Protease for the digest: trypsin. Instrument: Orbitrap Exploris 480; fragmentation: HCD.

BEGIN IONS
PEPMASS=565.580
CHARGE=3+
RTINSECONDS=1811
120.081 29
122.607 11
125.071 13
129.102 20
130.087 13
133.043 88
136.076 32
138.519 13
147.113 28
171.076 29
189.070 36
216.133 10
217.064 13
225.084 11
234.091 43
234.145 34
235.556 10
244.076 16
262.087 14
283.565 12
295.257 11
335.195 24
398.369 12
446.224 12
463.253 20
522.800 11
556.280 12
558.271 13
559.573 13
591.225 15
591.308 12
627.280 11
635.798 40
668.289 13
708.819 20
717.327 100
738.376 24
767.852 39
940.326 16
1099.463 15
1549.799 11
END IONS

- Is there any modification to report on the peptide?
  Yes. What should be reported: carbamidomethylation on C1 and carbamidomethylation on C4.

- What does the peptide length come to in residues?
  13 residues.

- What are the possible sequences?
  C[Carbamidomethyl]TYC[Carbamidomethyl]RSEFQQTSK
Certainty: near certain

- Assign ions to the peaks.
  y11++	717.327
a1	133.043
a2	234.091
y10++	635.798
y12++	767.852
y2	234.145
imm(Y)	136.076
imm(F)	120.081
y1	147.113
y3	335.195
y6	738.376
y1-H2O	129.102
y4	463.253
y11-NH3++	708.819
b7-NH3	940.326
b2-H2O	244.076
b2	262.087
y1-NH3	130.087
prec-H2O+++	559.573
y4-NH3	446.224
y5	591.308
y10-NH3++	627.280
y2-H2O	216.133